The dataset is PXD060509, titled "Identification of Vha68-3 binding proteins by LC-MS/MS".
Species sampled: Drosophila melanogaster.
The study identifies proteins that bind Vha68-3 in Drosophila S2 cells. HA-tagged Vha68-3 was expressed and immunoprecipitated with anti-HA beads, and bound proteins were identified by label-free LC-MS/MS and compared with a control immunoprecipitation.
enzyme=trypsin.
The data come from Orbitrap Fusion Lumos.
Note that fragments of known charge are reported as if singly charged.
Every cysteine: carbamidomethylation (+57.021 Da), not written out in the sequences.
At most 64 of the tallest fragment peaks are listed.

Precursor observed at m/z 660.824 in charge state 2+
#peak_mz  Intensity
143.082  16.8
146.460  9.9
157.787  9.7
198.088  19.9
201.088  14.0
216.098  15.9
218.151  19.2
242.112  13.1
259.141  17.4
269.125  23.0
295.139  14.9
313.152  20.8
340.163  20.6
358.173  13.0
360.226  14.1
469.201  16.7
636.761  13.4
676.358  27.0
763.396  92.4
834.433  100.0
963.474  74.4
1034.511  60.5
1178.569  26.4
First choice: AAGSAEASTSQAAAK
ID confidence: firm, 99%
Lower-ranked matches: -
PTMs: none
Elemental formula: C52H89N17O23
Explained intensity: 85%
Cleavages seen: 8 of 14
Measured neutral mass: 1319.633 Da
Fragment matches: 143.082: b2, 198.088: internal SQ-18, 201.088: internal AE, 216.098: internal SQ, 218.151: y2, 269.125: b4-18, 340.163: b5-18, 358.173: b5, 360.226: y4, 469.201: b6-18, 676.358: y7, 763.396: y8, 834.433: y9, 963.474: y10, 1034.511: y11, 1178.569: y13